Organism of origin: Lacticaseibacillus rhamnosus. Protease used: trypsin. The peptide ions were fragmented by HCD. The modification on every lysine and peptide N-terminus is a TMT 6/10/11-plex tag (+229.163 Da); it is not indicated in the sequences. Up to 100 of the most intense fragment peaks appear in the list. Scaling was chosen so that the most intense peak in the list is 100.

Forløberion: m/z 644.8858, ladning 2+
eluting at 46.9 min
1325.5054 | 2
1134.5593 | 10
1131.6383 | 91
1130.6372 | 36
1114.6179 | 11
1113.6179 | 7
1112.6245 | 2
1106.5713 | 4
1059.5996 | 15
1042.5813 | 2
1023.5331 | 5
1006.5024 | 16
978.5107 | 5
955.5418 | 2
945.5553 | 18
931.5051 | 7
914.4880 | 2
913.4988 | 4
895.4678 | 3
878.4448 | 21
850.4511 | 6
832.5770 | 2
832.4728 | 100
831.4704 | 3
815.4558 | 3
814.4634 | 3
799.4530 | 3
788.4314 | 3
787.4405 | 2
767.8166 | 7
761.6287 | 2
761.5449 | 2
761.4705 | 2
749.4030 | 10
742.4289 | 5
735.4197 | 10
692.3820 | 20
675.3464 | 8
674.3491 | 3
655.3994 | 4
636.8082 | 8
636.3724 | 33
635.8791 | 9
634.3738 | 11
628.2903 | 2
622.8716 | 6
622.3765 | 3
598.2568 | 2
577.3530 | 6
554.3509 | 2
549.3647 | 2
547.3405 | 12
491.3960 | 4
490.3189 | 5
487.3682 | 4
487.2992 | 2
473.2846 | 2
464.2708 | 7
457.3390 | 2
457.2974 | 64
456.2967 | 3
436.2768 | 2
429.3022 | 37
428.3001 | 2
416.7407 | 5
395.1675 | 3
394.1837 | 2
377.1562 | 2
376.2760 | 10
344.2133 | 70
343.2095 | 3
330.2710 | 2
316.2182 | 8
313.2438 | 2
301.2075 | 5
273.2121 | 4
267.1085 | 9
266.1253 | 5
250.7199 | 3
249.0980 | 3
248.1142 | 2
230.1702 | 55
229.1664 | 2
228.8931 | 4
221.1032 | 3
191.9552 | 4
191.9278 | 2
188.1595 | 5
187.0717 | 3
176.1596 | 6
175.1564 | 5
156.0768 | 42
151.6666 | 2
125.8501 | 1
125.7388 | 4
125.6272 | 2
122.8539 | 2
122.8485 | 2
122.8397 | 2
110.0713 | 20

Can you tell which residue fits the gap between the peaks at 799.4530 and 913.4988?
The residue matching the gap of 114.0458 is asparagine (N), residue mass 114.0429.

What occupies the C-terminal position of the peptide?
Lysine, K.

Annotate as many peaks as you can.
whole tag: 230.1702
a1: 316.2182
b1: 344.2133
y1: 376.2760
y6^2: 416.7407
a2: 429.3022
b2: 457.2974
y7^2: 473.2846
y2: 490.3189
y3: 547.3405
b3: 554.3509
y4: 634.3738
p-H2O^2: 635.8791
p-NH3^2: 636.3724
b4: 655.3994
y5: 735.4197
b5: 742.4289
b6: 799.4530
y6-H2O: 814.4634
y6: 832.4728
b7: 913.4988
y7: 945.5553

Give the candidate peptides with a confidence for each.
NLPTSGNK
Reliability: high, 99%
Other possibilities: nothing close
Probable co-eluting peptide: AYLDGEQQH (2+), giving y1 156.0768, b2 464.2708, b3 577.3530, y5 598.2568, b4 692.3820, b5 749.4030, b6 878.4448, b7 1006.5024, b8 1134.5593